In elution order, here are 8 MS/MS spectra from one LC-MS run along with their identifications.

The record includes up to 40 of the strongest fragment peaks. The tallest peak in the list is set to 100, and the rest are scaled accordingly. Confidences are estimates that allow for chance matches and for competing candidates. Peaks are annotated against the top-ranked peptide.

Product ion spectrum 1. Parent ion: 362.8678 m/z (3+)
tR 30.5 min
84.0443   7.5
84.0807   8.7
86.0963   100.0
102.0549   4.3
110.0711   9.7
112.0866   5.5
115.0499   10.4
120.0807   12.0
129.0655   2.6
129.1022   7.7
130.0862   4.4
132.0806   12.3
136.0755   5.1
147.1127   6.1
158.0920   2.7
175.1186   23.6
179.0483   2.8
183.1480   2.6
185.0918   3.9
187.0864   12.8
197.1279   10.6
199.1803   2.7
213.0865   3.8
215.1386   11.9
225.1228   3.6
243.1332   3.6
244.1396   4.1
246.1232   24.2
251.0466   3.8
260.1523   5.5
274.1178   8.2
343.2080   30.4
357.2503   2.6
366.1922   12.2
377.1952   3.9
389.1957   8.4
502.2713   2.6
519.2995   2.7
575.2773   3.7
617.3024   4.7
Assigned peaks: y1 +R at 175.12, y4 +TSR at 519.30, y4^2 at 260.15, y6^2 +PD at 366.19, b2 +EL at 243.13, y1-17 at 158.09, y4-17 at 502.27, y5-17 at 617.30, b2-18 at 225.12, a1 at 102.05, a2 at 215.14, int PD-28 at 185.09, int PD at 213.09, int SR at 244.14, imm(E-18) at 84.04, imm(L/I) at 86.10, imm(R-17) at 112.09
Sequence: ELIPDTSRR
Confidence: confident, 98%
Organism: Homo sapiens

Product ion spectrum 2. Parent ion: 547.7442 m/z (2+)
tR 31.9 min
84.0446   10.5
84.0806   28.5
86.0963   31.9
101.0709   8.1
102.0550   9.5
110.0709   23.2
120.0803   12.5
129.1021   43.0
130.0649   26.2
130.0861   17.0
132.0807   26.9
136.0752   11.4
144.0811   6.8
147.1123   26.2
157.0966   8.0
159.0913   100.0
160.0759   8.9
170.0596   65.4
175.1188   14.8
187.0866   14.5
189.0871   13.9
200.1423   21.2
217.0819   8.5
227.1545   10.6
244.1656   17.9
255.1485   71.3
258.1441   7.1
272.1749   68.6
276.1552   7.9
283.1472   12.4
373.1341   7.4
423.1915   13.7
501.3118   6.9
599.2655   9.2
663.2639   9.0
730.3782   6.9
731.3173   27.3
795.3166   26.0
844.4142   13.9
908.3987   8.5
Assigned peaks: y1 +K at 147.11, y2 +E at 276.16, y3 +M(+15.99) at 423.19, y6 +DQE at 795.32, y7 +L at 908.40, y1-18 at 129.10, y1-17 at 130.09, y2-18 at 258.14, y5-17 at 663.26, y6-64 at 731.32, a2 at 272.17, int DQE at 373.13, imm(E-18) at 84.04, imm(K-17) at 84.08, imm(L/I) at 86.10, imm(Q) at 101.07, imm(E) at 102.06, imm(W) at 159.09
Sequence: WLDQEM(+15.99)EK
Confidence: confident, 99%
Organism: Homo sapiens

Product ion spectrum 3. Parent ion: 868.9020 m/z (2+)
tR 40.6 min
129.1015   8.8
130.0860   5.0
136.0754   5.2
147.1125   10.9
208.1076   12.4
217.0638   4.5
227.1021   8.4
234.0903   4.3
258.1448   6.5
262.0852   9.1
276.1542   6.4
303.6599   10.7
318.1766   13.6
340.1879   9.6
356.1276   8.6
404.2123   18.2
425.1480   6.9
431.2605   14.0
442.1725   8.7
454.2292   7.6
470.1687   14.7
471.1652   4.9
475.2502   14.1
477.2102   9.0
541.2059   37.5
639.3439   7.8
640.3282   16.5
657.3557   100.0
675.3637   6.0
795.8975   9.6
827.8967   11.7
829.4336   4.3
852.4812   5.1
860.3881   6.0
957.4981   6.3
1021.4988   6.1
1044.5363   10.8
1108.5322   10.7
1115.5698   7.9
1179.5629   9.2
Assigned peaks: y1 +K at 147.11, y2 +E at 276.15, y4 +GA at 404.21, y5 +A at 475.25, y7 +SL at 675.36, y11 at 1021.50, y12 +S at 1108.53, y13 +A at 1179.56, y1-18 at 129.10, y1-17 at 130.09, y2-18 at 258.14, y7-18 at 657.36, y9-64 at 829.43, y11-64 at 957.50, y13-64 at 1115.57, b2-18 at 208.11, b3-17 at 356.13, b4-17 at 470.17, b5-17 at 541.21, precursor-17^2 at 860.39, int M(+15.99)N-28 at 234.09, int M(+15.99)N at 262.09
Sequence: QPM(+15.99)NAASGAAM(+15.99)SLAGAEK
Confidence: probable, 90%
Organism: Homo sapiens

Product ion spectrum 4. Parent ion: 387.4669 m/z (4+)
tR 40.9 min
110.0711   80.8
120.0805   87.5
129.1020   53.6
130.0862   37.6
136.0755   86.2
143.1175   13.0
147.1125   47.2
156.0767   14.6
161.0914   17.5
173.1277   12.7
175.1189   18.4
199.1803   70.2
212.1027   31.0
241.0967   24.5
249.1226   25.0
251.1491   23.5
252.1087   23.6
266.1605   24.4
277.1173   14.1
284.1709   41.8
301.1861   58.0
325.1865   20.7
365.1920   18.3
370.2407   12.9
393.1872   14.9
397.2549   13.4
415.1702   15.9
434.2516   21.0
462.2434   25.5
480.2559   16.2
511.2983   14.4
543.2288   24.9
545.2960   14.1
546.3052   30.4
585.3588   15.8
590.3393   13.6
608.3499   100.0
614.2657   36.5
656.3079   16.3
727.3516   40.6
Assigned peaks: y1 +K at 147.11, y2 +H at 284.17, y3 +L at 397.25, y4 +N at 511.30, y5 +P at 608.35, y1-18 at 129.10, y1-17 at 130.09, y2-18 at 266.16, a2 at 199.18, int PNL at 325.19, int LNH at 365.19, int NHY at 415.17, int PNLH at 462.24, int NHYQ at 543.23, imm(H) at 110.07, imm(Y) at 136.08
Sequence: LLNHYQAVPNLHK
Confidence: probable, 90%
Organism: Homo sapiens

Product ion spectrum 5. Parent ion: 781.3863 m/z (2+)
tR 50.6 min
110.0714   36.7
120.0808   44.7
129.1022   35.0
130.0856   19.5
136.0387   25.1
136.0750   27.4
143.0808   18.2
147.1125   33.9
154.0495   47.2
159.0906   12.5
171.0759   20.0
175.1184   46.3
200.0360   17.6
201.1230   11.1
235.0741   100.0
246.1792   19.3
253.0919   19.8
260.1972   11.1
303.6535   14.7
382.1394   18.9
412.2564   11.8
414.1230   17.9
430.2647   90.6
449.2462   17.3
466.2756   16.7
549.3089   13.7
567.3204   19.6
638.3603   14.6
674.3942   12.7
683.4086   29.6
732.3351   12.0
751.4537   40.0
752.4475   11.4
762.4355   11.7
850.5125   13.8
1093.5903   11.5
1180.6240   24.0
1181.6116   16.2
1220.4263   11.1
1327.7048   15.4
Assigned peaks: y1 +K at 147.11, y2 +V at 246.18, y4 +PS at 430.26, y5 +H at 567.32, y6 +A at 638.36, y7 +L at 751.45, y8 +V at 850.51, y10 +DQ at 1093.59, y11 +S at 1180.62, y12 +F at 1327.70, b2 +SM(+15.99) at 235.07, b3 +F at 382.14, y1-18 at 129.10, y1-17 at 130.09, y4-18 at 412.26, y5-18 at 549.31, b2-64 at 171.08, imm(H) at 110.07, imm(F) at 120.08
Sequence: SM(+15.99)FSDQVLAHPSVK
Confidence: confident, 99%
Organism: Homo sapiens

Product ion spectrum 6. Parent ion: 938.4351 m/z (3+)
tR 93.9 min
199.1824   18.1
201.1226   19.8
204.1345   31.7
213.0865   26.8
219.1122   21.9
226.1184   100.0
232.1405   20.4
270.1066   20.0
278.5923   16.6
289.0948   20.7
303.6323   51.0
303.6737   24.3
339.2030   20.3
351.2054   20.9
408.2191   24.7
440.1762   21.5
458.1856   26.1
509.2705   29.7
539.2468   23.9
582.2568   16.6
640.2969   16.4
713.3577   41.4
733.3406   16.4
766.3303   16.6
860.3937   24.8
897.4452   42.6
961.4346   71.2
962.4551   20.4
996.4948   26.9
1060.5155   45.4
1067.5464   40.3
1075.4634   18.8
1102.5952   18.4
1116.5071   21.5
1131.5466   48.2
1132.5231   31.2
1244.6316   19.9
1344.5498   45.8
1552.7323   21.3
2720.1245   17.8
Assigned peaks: y2 +GK at 204.13, y3 +F at 351.21, y4 +G at 408.22, y5 +T at 509.27, y7 +GF at 713.36, y8 +M(+15.99) at 860.39, y9 +T at 961.43, y10 +V at 1060.52, y11 +A at 1131.55, y12 +L at 1244.63, b5 at 458.19, b12 at 1075.46, b15 +GPD at 1344.55, y9-64 at 897.45, y11-64 at 1067.55, b5-18 at 440.18, b6-18 at 539.25, b7-18 at 640.30, int VT at 201.12, int PD at 213.09, int PQ at 226.12, int GPD at 270.11, int PQL at 339.20
Sequence: SGPSEVTGSDASGPDPQLAVTM(+15.99)GFTGFGK
Confidence: probable, 90%
Organism: Homo sapiens

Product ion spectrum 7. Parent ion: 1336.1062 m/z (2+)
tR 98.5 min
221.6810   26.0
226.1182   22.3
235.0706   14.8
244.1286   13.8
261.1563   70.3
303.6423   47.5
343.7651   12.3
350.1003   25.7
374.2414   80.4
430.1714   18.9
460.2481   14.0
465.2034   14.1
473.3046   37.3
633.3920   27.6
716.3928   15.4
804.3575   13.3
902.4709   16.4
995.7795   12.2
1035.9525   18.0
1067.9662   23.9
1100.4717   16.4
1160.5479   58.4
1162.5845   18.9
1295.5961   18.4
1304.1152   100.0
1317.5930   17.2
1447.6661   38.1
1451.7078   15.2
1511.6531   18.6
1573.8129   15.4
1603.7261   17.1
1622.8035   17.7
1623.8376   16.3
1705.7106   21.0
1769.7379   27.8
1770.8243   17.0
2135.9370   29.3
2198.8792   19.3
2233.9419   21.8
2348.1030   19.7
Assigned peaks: y2 +NK at 261.16, y3 +L at 374.24, y4 +V at 473.30, y6 +NE at 716.39, y7 +W at 902.47, y9 +EE at 1160.55, y13 at 1603.73, b2 +SM(+15.99) at 235.07, b3 +D at 350.10, b13 at 1511.65, b15 +EE at 1769.74, b18 +WNE at 2198.88, y2-17 at 244.13, b13-64 at 1447.67, int EWN at 430.17
Sequence: SM(+15.99)DLSEYIIRGDDEEWNEVLNK
Confidence: probable, 90%
Organism: Homo sapiens

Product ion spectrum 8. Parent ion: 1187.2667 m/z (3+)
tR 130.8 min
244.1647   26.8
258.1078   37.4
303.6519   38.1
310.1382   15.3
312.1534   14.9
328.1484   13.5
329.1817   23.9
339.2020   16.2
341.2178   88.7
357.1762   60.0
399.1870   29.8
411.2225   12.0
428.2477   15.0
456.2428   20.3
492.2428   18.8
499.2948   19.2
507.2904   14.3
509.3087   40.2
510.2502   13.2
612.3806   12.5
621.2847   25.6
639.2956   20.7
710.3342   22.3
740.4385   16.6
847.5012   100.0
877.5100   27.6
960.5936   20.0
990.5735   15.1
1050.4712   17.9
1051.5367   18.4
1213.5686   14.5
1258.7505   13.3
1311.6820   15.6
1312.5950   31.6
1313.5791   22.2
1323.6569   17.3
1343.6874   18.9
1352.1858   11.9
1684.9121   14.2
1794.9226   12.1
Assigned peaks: y5 at 499.29, y6 +L at 612.38, y7 +Q at 740.44, y8 +H at 877.51, y9 +I at 990.57, y26^2 at 1352.19, b3 +(-17.03)-QLS at 312.15, b5 +PT at 510.25, b6 +E at 639.30, b7 +A at 710.33, y26-17^2 at 1343.69, b5-18 at 492.24, b6-18 at 621.28, int PTE-18 at 310.14, int PTE at 328.15, int QVI at 341.22, int PTEA at 399.19
Sequence: (-17.03)-QLSPTEAFPVLVGDM(+15.99)DNSGSLNAQVIHQLGPGLR
Confidence: probable, 90%
Organism: Homo sapiens

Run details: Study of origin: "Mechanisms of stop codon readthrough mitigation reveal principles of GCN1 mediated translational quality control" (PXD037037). Species listed for the study: Caenorhabditis elegans and Homo sapiens. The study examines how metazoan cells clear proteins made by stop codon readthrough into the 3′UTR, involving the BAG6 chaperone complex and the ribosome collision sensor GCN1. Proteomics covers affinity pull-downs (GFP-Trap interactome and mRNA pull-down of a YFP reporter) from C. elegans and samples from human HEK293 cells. The proteins were cleaved with trypsin. MS2 spectra: HCD, acquired on Q Exactive HF.